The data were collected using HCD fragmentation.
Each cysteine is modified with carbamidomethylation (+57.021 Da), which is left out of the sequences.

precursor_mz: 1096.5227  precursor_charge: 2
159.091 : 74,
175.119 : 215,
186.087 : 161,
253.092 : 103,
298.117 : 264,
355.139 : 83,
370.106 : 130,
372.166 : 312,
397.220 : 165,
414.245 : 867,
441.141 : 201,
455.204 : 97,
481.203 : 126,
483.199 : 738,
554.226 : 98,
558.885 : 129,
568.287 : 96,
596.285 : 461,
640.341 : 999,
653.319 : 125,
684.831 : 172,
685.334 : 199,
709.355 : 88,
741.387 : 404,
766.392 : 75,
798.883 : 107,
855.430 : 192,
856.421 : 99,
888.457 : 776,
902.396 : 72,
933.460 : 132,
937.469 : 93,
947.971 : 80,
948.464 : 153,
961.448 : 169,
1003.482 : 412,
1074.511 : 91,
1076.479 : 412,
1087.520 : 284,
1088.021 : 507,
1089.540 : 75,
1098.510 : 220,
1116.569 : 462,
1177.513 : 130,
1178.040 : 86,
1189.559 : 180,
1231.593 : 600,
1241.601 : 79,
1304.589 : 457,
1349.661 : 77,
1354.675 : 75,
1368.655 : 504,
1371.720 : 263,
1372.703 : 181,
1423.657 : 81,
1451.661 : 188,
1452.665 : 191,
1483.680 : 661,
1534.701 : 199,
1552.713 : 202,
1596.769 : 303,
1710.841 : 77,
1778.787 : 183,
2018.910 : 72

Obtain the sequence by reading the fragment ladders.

Precursor m/z 1096.5227 at 2+ works out to 2191.031 Da neutral mass.

y ions read from the C-terminal end; the starting point is water plus a proton (19.018):
y1 175.119: +156.101 = R
y? 414.245: +239.126 = residues not identified by this step
y? 640.341: +226.096 = possibly E + P (order not shown)
y? 741.387: +101.046 = T
y? 888.457: +147.070 = F
y? 1003.482: +115.025 = D
y? 1116.569: +113.087 = L/I
y? 1231.593: +115.024 = D
y? 1368.655: +137.062 = H
y? 1483.680: +115.025 = D
y? 1596.769: +113.089 = L/I
Taking the last y ion from MH+ leaves 595.27 = residues not identified by this step

Series: b; read from: N-terminus; start: a proton (1.007):
b? 298.117: +297.110 = residues not identified by this step
b? 355.139: +57.022 = G
b? 483.199: +128.060 = Q
b? 596.285: +113.086 = L/I
b? 961.448: +365.163 = residues not identified by this step
b? 1076.479: +115.031 = D
b? 1189.559: +113.080 = L/I
b? 1304.589: +115.030 = D
b? 1451.661: +147.072 = F
b? 1552.713: +101.052 = T

So far the sequence reads [297.110]GQLLDHDLDFT[226.096][239.126]R, with masses in place of the unread parts. Read L as L or I.

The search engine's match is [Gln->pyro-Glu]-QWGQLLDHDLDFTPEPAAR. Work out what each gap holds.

297.110: [Gln->pyro-Glu]-QW, 297.111 by calculation
226.096: PE, 226.095 by calculation
239.126: PAA, 239.127 by calculation
The peptide's calculated mass is 2191.033 Da.

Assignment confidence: 99%
Annotation:
W immonium 159.091
y1 175.119
int(GQ) 186.087
int(DH) 253.092
b2 298.117
b3 355.139
int(WGQ) 372.166
y4-NH3 397.220
y4 414.245
a4 455.204
int(LDHD) 481.203
b4 483.199
a5 568.287
b5 596.285
y6 640.341
y12++ 684.831
y12++ isotope 685.334
y7 741.387
y14++ 798.883
y15++ 855.430
y8 888.457
a8 933.460
y17++ 947.971
y17++ isotope 948.464
b8 961.448
y9 1003.482
b9 1076.479
p-H2O++ 1087.520
p-NH3++ 1088.021
y10 1116.569
b10 1189.559
y11 1231.593
b11 1304.589
y12 1368.655
a12 1423.657
b12 1451.661
b12 isotope 1452.665
y13 1483.680
b13-H2O 1534.701
b13 1552.713
y14 1596.769
b15 1778.787